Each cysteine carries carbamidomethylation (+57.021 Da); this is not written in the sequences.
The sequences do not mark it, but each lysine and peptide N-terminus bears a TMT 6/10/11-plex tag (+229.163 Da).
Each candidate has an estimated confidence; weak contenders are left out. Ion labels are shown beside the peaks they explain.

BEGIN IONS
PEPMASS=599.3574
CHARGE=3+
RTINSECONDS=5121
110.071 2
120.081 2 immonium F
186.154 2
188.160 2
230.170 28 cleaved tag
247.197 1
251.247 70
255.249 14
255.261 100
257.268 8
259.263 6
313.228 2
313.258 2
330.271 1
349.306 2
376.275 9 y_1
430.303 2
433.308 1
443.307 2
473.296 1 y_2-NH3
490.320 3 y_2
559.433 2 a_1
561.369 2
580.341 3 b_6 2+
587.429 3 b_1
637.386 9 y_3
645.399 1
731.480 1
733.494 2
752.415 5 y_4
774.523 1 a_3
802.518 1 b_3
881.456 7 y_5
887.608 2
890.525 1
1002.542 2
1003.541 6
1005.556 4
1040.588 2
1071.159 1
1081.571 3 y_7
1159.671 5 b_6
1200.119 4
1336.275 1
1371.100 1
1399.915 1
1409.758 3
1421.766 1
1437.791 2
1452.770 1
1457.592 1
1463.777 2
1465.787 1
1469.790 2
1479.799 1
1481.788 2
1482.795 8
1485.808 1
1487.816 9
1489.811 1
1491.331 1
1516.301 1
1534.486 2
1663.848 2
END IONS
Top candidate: KQSIEDFNK
P(correct): 0.90
PTMs: only the fixed ones
Error: +3.1 ppm
Backbone bonds with an ion: 8 of 8
Neutral mass: 1795.050 Da

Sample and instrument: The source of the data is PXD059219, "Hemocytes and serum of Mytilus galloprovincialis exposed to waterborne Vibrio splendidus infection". Origin (species): Mytilus galloprovincialis. Conditions of this sample: run type: fraction series; material: hemocytes; tmt mix: 5 control and 5 Vibrio splendidus infected pools; fraction: high pH fraction 6. enzyme=trypsin. What were the spectra measured on? LTQ Orbitrap Elite.